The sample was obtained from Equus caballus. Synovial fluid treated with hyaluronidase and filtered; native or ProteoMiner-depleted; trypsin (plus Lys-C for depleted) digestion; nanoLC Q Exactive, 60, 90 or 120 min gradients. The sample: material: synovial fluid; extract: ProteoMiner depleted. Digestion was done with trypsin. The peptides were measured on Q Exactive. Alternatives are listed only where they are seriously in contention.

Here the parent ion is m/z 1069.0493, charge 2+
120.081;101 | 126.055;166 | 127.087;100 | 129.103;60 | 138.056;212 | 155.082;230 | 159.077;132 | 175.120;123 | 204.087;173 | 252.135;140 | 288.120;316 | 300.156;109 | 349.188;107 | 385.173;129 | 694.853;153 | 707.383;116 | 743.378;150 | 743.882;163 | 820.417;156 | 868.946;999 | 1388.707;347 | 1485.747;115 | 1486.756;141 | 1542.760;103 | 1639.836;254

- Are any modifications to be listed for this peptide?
  Negative.

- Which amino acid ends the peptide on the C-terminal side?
  R, arginine.

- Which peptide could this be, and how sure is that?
  TGELPPGPPPENMIYQQLR - 99%

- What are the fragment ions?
  int(PG-CO) = 127.09, int(PG) = 155.08, b2 = 159.08, y1 = 175.12, int(PPG) = 252.14, b3 = 288.12, int(GEL) = 300.16, int(PPGP) = 349.19, y11++ = 694.85, y5 = 707.38, y12++ = 743.38, y12++ isotope = 743.88, y14++ = 820.42, y15++ = 868.95, y11 = 1388.71, y12 = 1485.75, y12 isotope = 1486.76, y13 = 1542.76, y14 = 1639.84

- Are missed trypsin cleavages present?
  None were missed.

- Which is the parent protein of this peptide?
  Prostaglandin reductase 1 (PTGR1, A0A9L0S2F1), residues 248 to 266.

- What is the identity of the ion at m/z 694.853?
  The peak at m/z 694.853 is assigned to y11++, which represents the last 11 residues (PPENMIYQQLR), charge 2+.

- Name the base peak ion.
  The peak at m/z 868.946 is the ion y15++, which here means the last 15 residues (PPGPPPENMIYQQLR), charge 2+.